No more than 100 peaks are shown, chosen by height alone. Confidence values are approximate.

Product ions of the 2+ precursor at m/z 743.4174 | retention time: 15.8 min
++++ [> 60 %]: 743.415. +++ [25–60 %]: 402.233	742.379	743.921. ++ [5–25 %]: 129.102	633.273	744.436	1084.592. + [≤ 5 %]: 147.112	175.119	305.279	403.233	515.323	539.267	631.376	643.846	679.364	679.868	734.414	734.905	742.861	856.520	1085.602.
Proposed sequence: KAETAEKNVLPSAK, 90%
Modifications: none
Calculated mass: 1484.8199 Da
Precursor error: +0.3 ppm
Cleavages seen: 5 of 13
Source protein: Thymosin beta (100113623, A0A7M7G5R1)
Observed mass: 1484.820 Da
Matched peaks: 743.415 -> parent++ | 743.921 -> parent++ isotope | 402.233 -> y4 | 129.102 -> y1-H2O | 1084.592 -> b10 | 734.414 -> parent-H2O++ | 679.364 -> y13++ | 734.905 -> parent-NH3++ | 1085.602 -> b10 isotope | 147.112 -> y1 | 643.846 -> y12++ | 856.520 -> y8 | 403.233 -> y4 isotope | 679.868 -> y13++ isotope

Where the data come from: The specimen is from Nasonia vitripennis. Proteins were subjected to digestion with trypsin. Analysis was carried out on Q Exactive HF.